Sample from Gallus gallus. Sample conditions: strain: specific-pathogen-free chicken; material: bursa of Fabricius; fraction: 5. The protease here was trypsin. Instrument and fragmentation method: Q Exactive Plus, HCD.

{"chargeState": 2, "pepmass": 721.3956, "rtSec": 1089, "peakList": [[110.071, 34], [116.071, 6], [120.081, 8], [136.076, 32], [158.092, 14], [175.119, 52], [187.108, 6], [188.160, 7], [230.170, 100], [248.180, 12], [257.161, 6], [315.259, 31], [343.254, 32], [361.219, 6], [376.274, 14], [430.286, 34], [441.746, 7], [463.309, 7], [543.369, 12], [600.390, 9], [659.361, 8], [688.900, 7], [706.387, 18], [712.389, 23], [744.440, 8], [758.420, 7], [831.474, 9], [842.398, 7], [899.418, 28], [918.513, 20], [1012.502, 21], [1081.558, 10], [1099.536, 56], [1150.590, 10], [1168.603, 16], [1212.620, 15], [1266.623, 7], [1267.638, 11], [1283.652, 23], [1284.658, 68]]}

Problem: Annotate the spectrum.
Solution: 175.12 is y1 | 361.22 is y3 | 842.40 is y8 | 899.42 is y9 | 1012.50 is y10 | 1099.54 is y11 | 343.25 is b1 | 430.29 is b2 | 543.37 is b3 | 600.39 is b4 | 744.44 is b6 | 831.47 is b7 | 918.51 is b8 | 1168.60 is b10 | 158.09 is y1-NH3 | 257.16 is y2-NH3 | 1150.59 is b10-H2O | 315.26 is a1 | 712.39 is precursor-H2O++ | 187.11 is int(SV) | 136.08 is imm(Y) | 230.17 is cleaved tag

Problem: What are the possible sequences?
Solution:
#1 [TMT6plex]-ISLGGSSSYSVR (0.99)